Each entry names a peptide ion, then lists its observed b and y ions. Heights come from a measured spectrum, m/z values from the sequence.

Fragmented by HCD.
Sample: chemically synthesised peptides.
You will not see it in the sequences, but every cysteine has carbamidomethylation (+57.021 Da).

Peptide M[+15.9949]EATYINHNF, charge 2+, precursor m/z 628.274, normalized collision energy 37
166.086 : 24 y1; 277.085 : 100 b2; 280.129 : 17 y2; 348.122 : 72 b3; 417.188 : 90 y3
449.170 : 10 b4; 531.231 : 49 y4; 644.315 : 22 y5; 807.378 : 19 y6; 839.360 : 6 b7
908.426 : 17 y7; 979.463 : 12 y8

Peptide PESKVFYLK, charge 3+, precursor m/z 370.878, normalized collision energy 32
147.113 : 100 y1; 221.618 : 6 b4 2+; 227.103 : 53 b2; 260.197 : 81 y2; 271.153 : 7 b5 2+
285.668 : 2 y4 2+; 314.135 : 31 b3; 344.687 : 4 b6 2+; 399.250 : 8 y6 2+; 423.260 : 53 y3
442.230 : 23 b4; 442.766 : 6 y7 2+; 507.287 : 2 y8 2+; 541.298 : 10 b5; 570.329 : 57 y4
669.397 : 32 y5; 688.366 : 7 b6; 797.492 : 4 y6; 851.430 : 4 b7; 884.524 : 3 y7

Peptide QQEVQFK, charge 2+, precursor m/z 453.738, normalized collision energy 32
147.113 : 55 y1; 257.124 : 6 b2; 294.181 : 100 y2; 386.167 : 2 b3; 422.240 : 44 y3
521.308 : 45 y4; 650.351 : 71 y5; 760.362 : 6 b6; 778.409 : 9 y6

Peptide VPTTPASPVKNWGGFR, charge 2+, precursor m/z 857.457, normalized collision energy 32
175.119 : 8 y1; 197.128 : 14 b2; 298.176 : 10 b3; 399.224 : 14 b4; 436.230 : 7 y4
530.788 : 4 y9 2+; 574.304 : 15 y10 2+; 622.310 : 5 y5; 658.349 : 70 y12 2+; 708.873 : 19 y13 2+
736.353 : 7 y6; 759.397 : 6 y14 2+; 807.923 : 58 y15 2+; 864.448 : 9 y7; 963.516 : 4 y8
1060.569 : 46 y9; 1147.601 : 17 y10; 1218.638 : 13 y11; 1315.691 : 100 y12; 1416.738 : 8 y13
1517.786 : 16 y14